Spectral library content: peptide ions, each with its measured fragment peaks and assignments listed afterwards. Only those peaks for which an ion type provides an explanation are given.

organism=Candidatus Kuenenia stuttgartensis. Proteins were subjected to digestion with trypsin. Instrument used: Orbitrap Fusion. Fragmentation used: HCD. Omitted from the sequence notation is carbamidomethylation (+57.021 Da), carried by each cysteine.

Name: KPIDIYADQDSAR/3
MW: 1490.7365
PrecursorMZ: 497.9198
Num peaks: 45
136.077 98 Y immonium
141.067 3 internal SA-H2O
158.093 4 y1-NH3
159.077 4 internal SA
175.120 19 y1
187.072 7 internal AD
207.114 6 internal YA-CO
226.156 6 b2
229.131 3 y2-NH3
235.109 4 internal YA
244.094 7 internal DQ
246.157 7 y2
279.637 8 y5-H2O++
321.230 7 b3-H2O
326.173 18 internal PID
333.190 46 y3
337.643 4 y6-NH3++
339.241 11 b3
350.137 5 internal YAD
430.207 3 y4-H2O
431.191 3 y4-NH3
436.258 5 b4-H2O
437.242 2 b4-NH3
439.257 12 internal PIDI
448.217 57 y4
454.268 20 b4
539.358 8 a5
549.342 4 b5-H2O
558.266 5 y5-H2O
559.250 37 y5-NH3
567.353 100 b5
576.277 44 y5
602.322 4 internal PIDIY
673.294 5 y6-H2O
674.277 8 y6-NH3
691.304 50 y6
702.422 6 a6
712.406 3 b6-H2O
730.417 51 b6
744.331 5 y7-H2O
745.312 4 y7-NH3
762.342 35 y7
801.455 17 b7
916.483 9 b8
925.406 4 y8
Conf.: very high, 99%

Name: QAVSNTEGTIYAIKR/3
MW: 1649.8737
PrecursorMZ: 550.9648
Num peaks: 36
136.077 100 Y immonium
172.109 4 a2
175.120 24 y1
182.094 3 b2-H2O
200.104 5 b2
282.147 4 b3-NH3
299.173 3 b3
303.132 3 internal SNT
303.216 3 y2
325.705 6 y5++
382.247 3 y6++
416.301 5 y3
461.282 5 y8++
482.239 4 b5-H2O
487.338 15 y4
516.799 3 y9-H2O++
544.965 5 parent-H2O+++
567.323 3 y10-H2O++
576.328 8 y10++
583.287 4 b6-H2O
624.345 3 y11-H2O++
624.837 3 y11-NH3++
633.349 4 y11++
650.403 38 y5
667.861 4 y12-H2O++
668.354 6 y12-NH3++
676.866 11 y12++
712.330 3 b7-H2O
726.400 3 y13++
763.487 12 y6
769.352 4 b8-H2O
864.536 6 y7
870.400 8 b9-H2O
921.557 24 y8
1050.600 8 y9
1151.650 3 y10
Conf.: very high, 99%

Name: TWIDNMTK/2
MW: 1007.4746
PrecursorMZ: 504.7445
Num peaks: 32
129.103 6 y1-H2O
130.087 2 y1-NH3
147.114 5 y1
159.093 7 W immonium
201.125 1 internal ID-CO
218.097 1 internal NM-CO
229.120 2 internal ID
230.078 4 internal DN
230.151 4 y2-H2O
246.092 3 internal NM
248.162 15 y2
260.141 72 a2
270.125 3 b2-H2O
288.136 35 b2
329.130 1 internal NMT-H2O
343.163 17 internal IDN
347.140 1 internal NMT
361.120 3 internal DNM
379.203 7 y3
445.710 5 y7-NH3++
462.168 3 internal DNMT
474.204 3 internal IDNM
476.220 2 y4-NH3
493.247 19 y4
529.245 1 internal WIDN
590.264 2 y5-H2O
591.247 2 y5-NH3
608.274 31 y5
703.348 5 y6-H2O
704.328 2 y6-NH3
721.359 100 y6
907.440 8 y7
Conf.: very high, 99%

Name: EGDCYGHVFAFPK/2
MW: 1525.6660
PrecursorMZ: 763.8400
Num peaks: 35
120.081 21 F immonium
129.103 23 y1-H2O
130.087 6 y1-NH3
133.044 17 C(cam) immonium
136.076 9 Y immonium
147.114 19 y1
226.156 21 y2-H2O
244.167 100 y2
284.089 5 b3-H2O
318.183 5 internal VFA
391.236 15 y3
444.121 4 b4-H2O
462.273 6 y4
609.343 17 y5
613.298 12 y10++
670.812 5 y11++
699.323 6 y12++
708.411 10 y6
754.839 23 parent-H2O++
791.282 8 a7
801.266 16 b7-H2O
819.277 18 b7
845.471 10 y7
890.351 6 a8
900.336 15 b8-H2O
902.493 27 y8
918.346 19 b8
1047.405 10 b9-H2O
1065.415 11 b9
1065.557 11 y9
1118.442 17 b10-H2O
1136.452 24 b10
1255.525 8 a11
1265.512 11 b11-H2O
1283.521 27 b11
Conf.: very high, 99%

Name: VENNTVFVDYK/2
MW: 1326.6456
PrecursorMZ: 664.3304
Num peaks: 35
120.081 13 F immonium
129.103 16 y1-H2O
130.087 7 y1-NH3
136.076 13 Y immonium
147.114 20 y1
201.125 91 a2
216.099 5 internal NT
226.084 8 internal EN-H2O
229.094 14 internal NN
229.120 62 b2
244.094 8 internal EN
247.145 9 internal VF
292.167 6 y2-H2O
310.178 77 y2
312.132 11 internal NNT-H2O
330.142 10 internal NNT
343.163 8 b3
362.173 14 internal FVD
425.205 46 y3
429.211 8 internal NNTV
524.274 33 y4
540.244 11 b5-H2O
541.227 5 b5-NH3
558.252 6 b5
671.343 100 y5
770.412 51 y6
871.460 39 y7
968.477 8 y8-NH3
985.501 22 y8
1081.537 5 y9-H2O
1082.521 20 y9-NH3
1099.547 61 y9
1210.581 7 y10-H2O
1211.566 11 y10-NH3
1228.590 15 y10
Conf.: very high, 99%

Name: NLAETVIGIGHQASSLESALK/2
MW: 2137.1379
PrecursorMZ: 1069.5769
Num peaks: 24
200.140 23 a2
228.136 42 b2
260.198 18 y2
299.173 24 b3
418.269 29 y4
428.216 28 b4
511.253 30 b5-H2O
529.265 29 b5
547.312 16 y5
610.323 59 b6-H2O
628.334 35 b6
741.418 16 b7
755.920 18 y15++
834.461 18 y8
905.499 24 y9
1033.559 26 y10
1060.576 18 parent-H2O++
1061.077 42 parent-NH3++
1170.618 30 y11
1227.639 93 y12
1340.724 21 y13
1397.743 100 y14
1510.829 54 y15
1609.900 17 y16
Conf.: very high, 99%